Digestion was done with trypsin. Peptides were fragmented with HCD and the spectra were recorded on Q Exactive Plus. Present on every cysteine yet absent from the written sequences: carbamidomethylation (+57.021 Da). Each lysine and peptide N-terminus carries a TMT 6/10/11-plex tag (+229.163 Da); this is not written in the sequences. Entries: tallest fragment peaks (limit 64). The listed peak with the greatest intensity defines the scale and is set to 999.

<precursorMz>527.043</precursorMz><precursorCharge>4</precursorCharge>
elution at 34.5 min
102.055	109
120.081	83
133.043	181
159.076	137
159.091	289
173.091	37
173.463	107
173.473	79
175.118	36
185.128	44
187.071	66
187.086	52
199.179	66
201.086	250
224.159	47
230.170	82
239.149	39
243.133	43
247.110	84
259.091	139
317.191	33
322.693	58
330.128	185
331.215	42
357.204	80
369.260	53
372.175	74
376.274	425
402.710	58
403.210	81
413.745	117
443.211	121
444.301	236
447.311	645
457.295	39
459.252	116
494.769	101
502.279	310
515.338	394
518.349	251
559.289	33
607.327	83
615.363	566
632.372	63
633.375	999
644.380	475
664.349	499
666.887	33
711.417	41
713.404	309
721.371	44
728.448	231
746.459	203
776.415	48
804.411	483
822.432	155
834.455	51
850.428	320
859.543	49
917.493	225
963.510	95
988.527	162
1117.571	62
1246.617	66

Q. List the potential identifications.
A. TIAECLAEELIN[Deamidated]AAK
Chance of being right: 99%

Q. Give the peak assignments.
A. 102.055 (E immonium), 133.043 (C(cam) immonium), 159.076 (N[Deamidated]A-CO internal), 173.091 (AE-CO internal), 185.128 (IA internal), 187.071 (N[Deamidated]A internal), 201.086 (AE internal), 224.159 (y2++), 230.170 (intact tag), 243.133 (EL internal), 259.091 (EE internal), 317.191 (y4++), 330.128 (AEE internal), 331.215 (b1+), 372.175 (EEL internal), 376.274 (y1+), 443.211 (LAEE internal), 444.301 (b2+), 447.311 (y2+), 515.338 (b3+), 518.349 (y3+), 615.363 (y4-H2O+), 633.375 (y4+), 644.380 (b4+), 746.459 (y5+), 776.415 (a5+), 804.411 (b5+), 822.432 (y13-H2O++), 859.543 (y6+), 917.493 (b6+), 988.527 (b7+), 1117.571 (b8+), 1246.617 (b9+)

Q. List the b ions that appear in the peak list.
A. b1, b2, b3, b4, b5, b6, b7, b8 and b9.